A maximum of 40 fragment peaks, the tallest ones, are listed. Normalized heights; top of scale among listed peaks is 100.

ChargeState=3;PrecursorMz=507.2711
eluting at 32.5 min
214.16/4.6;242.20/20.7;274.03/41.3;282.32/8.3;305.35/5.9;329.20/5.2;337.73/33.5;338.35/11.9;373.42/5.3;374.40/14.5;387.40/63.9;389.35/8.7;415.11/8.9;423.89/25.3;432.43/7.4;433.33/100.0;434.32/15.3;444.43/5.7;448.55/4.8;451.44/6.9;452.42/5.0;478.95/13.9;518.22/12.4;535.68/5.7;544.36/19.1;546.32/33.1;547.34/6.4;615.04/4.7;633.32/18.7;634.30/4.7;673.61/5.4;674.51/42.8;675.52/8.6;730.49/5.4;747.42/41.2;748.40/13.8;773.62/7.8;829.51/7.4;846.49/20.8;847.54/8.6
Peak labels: 389.35 y3, 518.22 y4, 633.32 y5, 747.42 y6, 374.40 y6^2, 846.49 y7, 423.89 y7^2, 544.36 y9^2, 433.33 b1, 546.32 b2, 674.51 b3, 773.62 b4, 387.40 b4^2, 444.43 b5^2, 673.61 b9^2, 829.51 y7-NH3, 478.95 y8-H2O^2, 615.04 b8-H2O^2, 434.32 b1 iso1, 547.34 b2 iso1, 634.30 y5 iso1, 675.52 b3 iso1, 748.40 y6 iso1, 847.54 y7 iso1
Shortlist:
1) [iTRAQ8plex]-QIQVNDEDVR	0.99
Formula: C56[13C]7H106N19[15N]O23 | Calculated mass: 1518.7945 Da | Bonds covered: 8 of 9 | Source protein: Ras-related protein Rab-23 (Rab23, D3ZRM5) | Location: 50-59 | Precursor neutral mass: 1518.791 Da

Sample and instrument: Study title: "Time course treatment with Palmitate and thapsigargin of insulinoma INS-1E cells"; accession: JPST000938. The origin of the sample is Rattus rattus. Recorded for this sample: material: INS-1E insulinoma cells; strain: INS-1E. Proteolytic enzyme: trypsin. The mass spectrometer used was LTQ Orbitrap Velos, with CID as the fragmentation method. Low-resolution MS/MS; allow 0.5 m/z on fragment masses.